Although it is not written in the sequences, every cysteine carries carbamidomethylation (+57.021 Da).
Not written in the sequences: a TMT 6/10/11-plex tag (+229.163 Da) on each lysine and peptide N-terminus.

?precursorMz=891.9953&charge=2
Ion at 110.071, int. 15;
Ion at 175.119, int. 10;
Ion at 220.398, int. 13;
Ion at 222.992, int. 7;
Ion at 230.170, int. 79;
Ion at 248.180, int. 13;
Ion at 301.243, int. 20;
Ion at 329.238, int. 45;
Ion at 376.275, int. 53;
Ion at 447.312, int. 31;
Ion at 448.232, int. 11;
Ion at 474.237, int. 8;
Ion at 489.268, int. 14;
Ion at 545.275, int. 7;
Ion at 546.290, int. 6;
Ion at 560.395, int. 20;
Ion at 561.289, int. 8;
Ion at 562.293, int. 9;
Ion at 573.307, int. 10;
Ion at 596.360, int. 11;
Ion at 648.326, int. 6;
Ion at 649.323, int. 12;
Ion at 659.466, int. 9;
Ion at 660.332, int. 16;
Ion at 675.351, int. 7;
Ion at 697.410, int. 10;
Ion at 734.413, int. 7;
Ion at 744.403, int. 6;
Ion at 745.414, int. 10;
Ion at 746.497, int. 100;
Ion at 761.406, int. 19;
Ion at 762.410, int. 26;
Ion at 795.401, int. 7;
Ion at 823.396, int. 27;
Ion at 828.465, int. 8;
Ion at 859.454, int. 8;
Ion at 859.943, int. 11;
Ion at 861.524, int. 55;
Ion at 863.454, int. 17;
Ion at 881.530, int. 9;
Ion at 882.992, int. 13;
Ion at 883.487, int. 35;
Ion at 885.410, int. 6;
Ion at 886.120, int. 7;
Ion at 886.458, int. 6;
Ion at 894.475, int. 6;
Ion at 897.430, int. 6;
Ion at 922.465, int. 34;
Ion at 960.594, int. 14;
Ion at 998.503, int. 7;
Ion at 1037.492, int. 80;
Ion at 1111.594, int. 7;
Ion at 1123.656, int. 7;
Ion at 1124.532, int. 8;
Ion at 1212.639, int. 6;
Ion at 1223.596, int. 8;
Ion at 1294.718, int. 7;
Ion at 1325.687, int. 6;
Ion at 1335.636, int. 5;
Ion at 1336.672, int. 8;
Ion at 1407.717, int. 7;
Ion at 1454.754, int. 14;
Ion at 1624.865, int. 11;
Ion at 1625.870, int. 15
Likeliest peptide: VCGNYVN[Deamidated]SVLAK 99%
PTMs: deamidation on N7 | Precursor mass error: +0.5 ppm | Explained intensity: 67% | Backbone bonds with an ion: 11 of 11 | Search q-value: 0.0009 | Protein match: Branched-chain-amino-acid aminotransferase (ilvE, A0A6P1ZGY0) | Protein positions: 160-171 | Organism: Oceanidesulfovibrio marinus | Precursor neutral mass: 1781.976 Da
Fragment assignments: 376.28 is y1 | 447.31 is y2 | 560.40 is y3 | 659.47 is y4 | 746.50 is y5 | 861.52 is y6 | 960.59 is y7 | 1123.66 is y8 | 1294.72 is y10 | 1454.75 is y11 | 329.24 is b1 | 489.27 is b2 | 546.29 is b3 | 660.33 is b4 | 823.40 is b5 | 922.47 is b6 | 1037.49 is b7 | 1124.53 is b8 | 1223.60 is b9 | 1336.67 is b10 | 1407.72 is b11 | 301.24 is a1 | 795.40 is a5 | 894.48 is a6 | 882.99 is prec-H2O 2+ | 883.49 is prec-NH3 2+ | 230.17 is cleaved tag

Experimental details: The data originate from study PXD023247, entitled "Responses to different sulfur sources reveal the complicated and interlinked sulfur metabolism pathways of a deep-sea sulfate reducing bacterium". The sample derives from Oceanidesulfovibrio marinus. Conditions of this sample: run type: fraction series; strain: CS1; material: cells. Proteolysis was carried out with trypsin. The mass spectrometer used was Q Exactive Plus, with HCD as the fragmentation method.